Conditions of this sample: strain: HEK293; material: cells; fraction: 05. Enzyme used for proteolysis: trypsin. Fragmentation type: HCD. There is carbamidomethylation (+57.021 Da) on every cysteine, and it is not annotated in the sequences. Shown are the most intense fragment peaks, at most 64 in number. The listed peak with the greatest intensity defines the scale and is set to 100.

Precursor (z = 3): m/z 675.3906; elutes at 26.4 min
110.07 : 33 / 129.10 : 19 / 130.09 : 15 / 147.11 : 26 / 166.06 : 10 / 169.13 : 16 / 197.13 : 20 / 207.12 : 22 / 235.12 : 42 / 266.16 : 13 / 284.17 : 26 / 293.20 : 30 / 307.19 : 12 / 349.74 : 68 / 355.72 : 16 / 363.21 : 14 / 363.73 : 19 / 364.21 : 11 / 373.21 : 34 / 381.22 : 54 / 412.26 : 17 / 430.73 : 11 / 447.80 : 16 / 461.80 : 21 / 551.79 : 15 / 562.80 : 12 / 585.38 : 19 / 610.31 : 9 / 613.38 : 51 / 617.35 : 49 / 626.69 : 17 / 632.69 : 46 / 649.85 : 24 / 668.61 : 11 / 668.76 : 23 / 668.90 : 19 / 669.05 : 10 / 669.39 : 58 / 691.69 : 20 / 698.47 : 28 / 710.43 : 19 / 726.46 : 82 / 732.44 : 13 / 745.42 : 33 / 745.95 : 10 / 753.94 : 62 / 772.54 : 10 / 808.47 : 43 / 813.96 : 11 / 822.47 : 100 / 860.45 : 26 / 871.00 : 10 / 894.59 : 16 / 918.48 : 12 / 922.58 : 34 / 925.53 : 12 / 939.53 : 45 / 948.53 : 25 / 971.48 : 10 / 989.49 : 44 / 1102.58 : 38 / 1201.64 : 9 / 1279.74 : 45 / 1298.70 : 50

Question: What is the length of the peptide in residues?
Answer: The peptide has 17 residues.

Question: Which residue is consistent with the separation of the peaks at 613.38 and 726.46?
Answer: Observed 113.08, residue mass 113.08, matched to leucine or isoleucine (L/I).

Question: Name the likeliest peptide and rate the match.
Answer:
- KRTNIIPVIEDARHPHK [high, 99%]

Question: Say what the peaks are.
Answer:
- 110.07: imm(H)
- 129.10: y(1)-H2O
- 130.09: y(1)-NH3
- 147.11: y(1)
- 169.13: int(PV-CO)
- 197.13: int(PV)
- 207.12: int(HP-CO)
- 235.12: int(HP)
- 266.16: y(2)-H2O
- 284.17: y(2)
- 307.19: b(5)^2
- 363.21: y(3)-H2O
- 363.73: b(6)^2
- 373.21: y(6)^2
- 381.22: y(3)
- 412.26: b(7)^2
- 430.73: y(7)^2
- 461.80: b(8)^2
- 551.79: y(9)^2
- 585.38: a(5)
- 613.38: b(5)
- 632.69: y(16)^3
- 649.85: y(11)^2
- 669.39: parent-H2O^3
- 698.47: a(6)
- 726.46: b(6)
- 745.42: y(6)
- 753.94: b(13)^2
- 813.96: b(14)-NH3^2
- 822.47: b(14)^2
- 860.45: y(7)
- 871.00: b(15)^2
- 894.59: a(8)
- 922.58: b(8)
- 939.53: b(16)^2
- 948.53: y(16)^2
- 971.48: y(8)-H2O
- 989.49: y(8)
- 1102.58: y(9)
- 1201.64: y(10)
- 1279.74: b(11)
- 1298.70: y(11)